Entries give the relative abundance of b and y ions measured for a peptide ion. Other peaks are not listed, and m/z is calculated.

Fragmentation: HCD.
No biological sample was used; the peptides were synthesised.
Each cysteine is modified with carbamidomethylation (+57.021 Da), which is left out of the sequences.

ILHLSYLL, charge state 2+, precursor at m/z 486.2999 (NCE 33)
(840.498, 19) = b7
(727.414, 72) = b6
(564.350, 35) = b5
(477.318, 32) = b4
(364.234, 70) = b3
(245.186, 17) = y2
(132.102, 100) = y1

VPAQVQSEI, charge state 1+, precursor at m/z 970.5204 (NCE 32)
(871.452, 11) = y8
(839.426, 9) = b8
(710.383, 7) = b7
(703.362, 2) = y6
(623.351, 21) = b6
(575.304, 2) = y5
(495.293, 43) = b5
(476.235, 5) = y4
(396.224, 100) = b4
(348.177, 3) = y3
(268.166, 8) = b3
(197.128, 12) = b2

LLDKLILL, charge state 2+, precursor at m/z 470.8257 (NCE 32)
(827.560, 10) = y7
(809.549, 16) = b7
(714.476, 22) = y6
(696.465, 95) = b6
(583.381, 97) = b5
(470.297, 100) = b4
(342.202, 11) = b3
(245.186, 41) = y2
(227.175, 57) = b2
(132.102, 59) = y1

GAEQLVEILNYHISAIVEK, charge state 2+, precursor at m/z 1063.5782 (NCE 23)
(1851.001, 9) = b17
(1751.933, 13) = b16
(1638.849, 3) = b15
(1627.905, 16) = y14
(1567.812, 7) = b14
(1528.837, 47) = y13
(1399.794, 35) = y12
(1367.695, 15) = b12
(1286.710, 87) = y11
(1230.636, 24) = b11
(1173.626, 100) = y10
(1067.573, 19) = b10
(1059.583, 53) = y9
(1035.068, 3) = y18++
(999.549, 17) = y17++
(990.525, 23) = b18++
(953.530, 74) = b9
(935.028, 19) = y16++
(926.004, 10) = b17++
(896.520, 57) = y8
(876.470, 9) = b16++
(870.998, 14) = y15++
(840.446, 99) = b8
(819.928, 3) = b15++
(814.456, 19) = y14++
(764.922, 8) = y13++
(759.461, 29) = y7
(727.362, 65) = b7
(700.401, 2) = y12++
(646.377, 67) = y6
(598.320, 82) = b6
(559.345, 16) = y5
(499.251, 65) = b5
(488.308, 27) = y4
(386.167, 23) = b4
(375.224, 76) = y3
(276.155, 42) = y2
(258.108, 17) = b3
(147.113, 9) = y1
(129.066, 2) = b2

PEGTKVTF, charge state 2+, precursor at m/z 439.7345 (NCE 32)
(781.409, 33) = y7
(713.383, 9) = b7
(652.366, 40) = y6
(612.335, 19) = b6
(595.345, 19) = y5
(513.267, 46) = b5
(494.297, 18) = y4
(385.172, 42) = b4
(366.202, 20) = y3
(357.195, 14) = b7++
(306.671, 12) = b6++
(284.124, 19) = b3
(267.134, 100) = y2
(227.103, 75) = b2
(166.086, 89) = y1

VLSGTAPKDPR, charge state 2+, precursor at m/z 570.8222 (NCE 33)
(928.485, 8) = y9
(869.473, 37) = b9
(841.453, 2) = y8
(784.431, 1) = y7
(683.383, 2) = y6
(612.346, 3) = y5
(529.298, 3) = b6
(272.172, 100) = y2
(213.160, 3) = b2
(175.119, 6) = y1

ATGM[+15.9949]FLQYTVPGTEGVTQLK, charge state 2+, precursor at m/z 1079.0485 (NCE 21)
(1780.948, 1) = y16
(1633.880, 3) = y15
(1520.796, 9) = y14
(1512.704, 2) = b14
(1392.737, 13) = y13
(1229.674, 14) = y12
(1128.539, 32) = b10
(1029.557, 100) = y10
(993.006, 2) = y18++
(964.495, 1) = y17++
(932.505, 4) = y9
(928.423, 9) = b8
(875.483, 2) = y8
(765.360, 10) = b7
(645.393, 3) = y6
(637.301, 7) = b6
(524.217, 4) = b5
(489.303, 5) = y4
(388.255, 1) = y3
(377.149, 2) = b4
(260.197, 2) = y2

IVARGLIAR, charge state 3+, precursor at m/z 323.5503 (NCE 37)
(610.404, 22) = b6
(529.346, 100) = y5
(497.319, 43) = b5
(472.324, 14) = y4
(440.298, 2) = b4
(428.280, 72) = y8++
(378.746, 56) = y7++
(359.240, 21) = y3
(343.227, 9) = y6++
(284.197, 11) = b3
(246.156, 19) = y2
(213.160, 2) = b2
(175.119, 96) = y1